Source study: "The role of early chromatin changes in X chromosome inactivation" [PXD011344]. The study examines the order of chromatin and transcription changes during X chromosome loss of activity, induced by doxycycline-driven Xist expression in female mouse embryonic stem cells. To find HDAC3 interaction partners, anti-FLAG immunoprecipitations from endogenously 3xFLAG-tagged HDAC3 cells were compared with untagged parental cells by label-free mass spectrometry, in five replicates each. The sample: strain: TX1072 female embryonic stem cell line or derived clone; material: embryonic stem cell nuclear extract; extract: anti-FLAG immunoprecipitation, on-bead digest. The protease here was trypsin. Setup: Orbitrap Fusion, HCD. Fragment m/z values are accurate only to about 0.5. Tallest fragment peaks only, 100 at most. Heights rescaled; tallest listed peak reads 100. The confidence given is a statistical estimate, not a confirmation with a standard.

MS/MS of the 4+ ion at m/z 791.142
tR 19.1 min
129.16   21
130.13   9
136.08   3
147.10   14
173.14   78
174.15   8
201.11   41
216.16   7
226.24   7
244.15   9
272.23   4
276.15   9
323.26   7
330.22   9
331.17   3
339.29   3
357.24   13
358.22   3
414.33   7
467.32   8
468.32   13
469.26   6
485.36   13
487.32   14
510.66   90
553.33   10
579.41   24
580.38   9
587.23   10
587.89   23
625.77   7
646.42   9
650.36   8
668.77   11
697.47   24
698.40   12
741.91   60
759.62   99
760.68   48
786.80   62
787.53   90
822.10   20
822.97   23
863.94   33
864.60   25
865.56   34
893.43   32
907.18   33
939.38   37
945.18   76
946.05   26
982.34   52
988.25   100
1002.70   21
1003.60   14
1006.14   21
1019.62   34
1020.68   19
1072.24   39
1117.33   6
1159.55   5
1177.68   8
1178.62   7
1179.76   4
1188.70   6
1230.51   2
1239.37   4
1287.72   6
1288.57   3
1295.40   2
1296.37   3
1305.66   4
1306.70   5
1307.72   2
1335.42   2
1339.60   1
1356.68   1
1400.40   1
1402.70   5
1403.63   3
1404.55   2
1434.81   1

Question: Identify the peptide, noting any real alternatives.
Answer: SLENETLNKEEDCHSPTSKPPKPDQPLK
Match probability: 99%
Next best: none

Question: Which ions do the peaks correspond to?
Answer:
| m/z | ion |
|---|---|
| 129.16 | y1-H2O |
| 147.10 | y1 |
| 173.14 | a2 |
| 201.11 | b2 |
| 330.22 | b3 |
| 339.29 | y3-H2O |
| 357.24 | y3 |
| 358.22 | y3 isotope |
| 467.32 | y4-H2O |
| 468.32 | y4-NH3 |
| 485.36 | y4 |
| 510.66 | y9++ |
| 553.33 | y15+++ |
| 625.77 | y17+++ |
| 646.42 | a6 |
| 668.77 | y18+++ or y12++ |
| 697.47 | y6 |
| 698.40 | y6 isotope |
| 786.80 | parent-H2O++++ |
| 787.53 | b7 |
| 822.10 | b14++ |
| 863.94 | y23+++ |
| 865.56 | b15++ |
| 893.43 | b24+++ |
| 907.18 | y24+++ |
| 945.18 | y25+++ |
| 988.25 | y26+++ |
| 1002.70 | y18++ or y9-NH3 |
| 1006.14 | b27+++ |
| 1019.62 | y9 |
| 1020.68 | y9 isotope |
| 1072.24 | b19++ |
| 1287.72 | b11 |
| 1288.57 | b11 isotope |
| 1295.40 | y23++ |
| 1402.70 | b12 |
| 1403.63 | b12 isotope |

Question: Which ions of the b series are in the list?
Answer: b2, b3, b7, b11, b12, b14, b15, b19, b24 and b27.

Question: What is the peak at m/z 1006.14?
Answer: The peak at m/z 1006.14 is the ion b27+++, which here means the first 27 residues (SLENETLNKEEDCHSPTSKPPKPDQPL), charge 3+.